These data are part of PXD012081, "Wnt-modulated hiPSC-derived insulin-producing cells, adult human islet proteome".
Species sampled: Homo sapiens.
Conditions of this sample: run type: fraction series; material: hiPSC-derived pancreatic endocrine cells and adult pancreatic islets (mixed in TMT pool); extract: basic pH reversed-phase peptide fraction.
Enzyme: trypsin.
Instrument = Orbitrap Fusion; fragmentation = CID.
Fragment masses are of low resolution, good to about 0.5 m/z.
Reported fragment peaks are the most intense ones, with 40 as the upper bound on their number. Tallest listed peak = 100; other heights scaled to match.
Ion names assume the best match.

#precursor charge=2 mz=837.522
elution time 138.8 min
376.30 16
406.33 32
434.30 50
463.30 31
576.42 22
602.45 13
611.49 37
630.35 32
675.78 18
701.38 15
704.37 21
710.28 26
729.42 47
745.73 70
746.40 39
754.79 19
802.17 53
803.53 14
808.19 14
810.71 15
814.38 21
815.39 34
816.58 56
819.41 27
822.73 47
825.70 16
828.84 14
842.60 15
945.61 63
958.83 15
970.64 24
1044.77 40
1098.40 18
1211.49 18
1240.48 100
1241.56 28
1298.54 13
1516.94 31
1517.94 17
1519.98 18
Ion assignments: 376.30 y1 +K(tmt), 463.30 y2 +S, 576.42 y3 +I, 704.37 y4 +Q, 945.61 y6 +LQ, 1044.77 y7 +V, 434.30 b2 +(tmt)-GF, 630.35 b4 +PV, 729.42 b5 +V, 842.60 b6 +L, 970.64 b7 +Q, 406.33 a2, 602.45 a4, 828.84 prec-H2O++
Sequence: (tmt)-GFPVVLQQISK(tmt) [99%]
Modified residues: a TMT 6/10/11-plex tag on the N-terminus and a TMT 6/10/11-plex tag on K11
Chemical formula: C73[13C]8H134N16[15N]2O19
Share of listed intensity explained: 35%
Bond coverage: 8 of 10
From protein: Zinc finger FYVE domain-containing protein 26 (ZFYVE26, Q68DK2)
Location: 1022-1032
Protein's organism: Homo sapiens
Order not fixed by the main ion series: G1-F2, P3-V4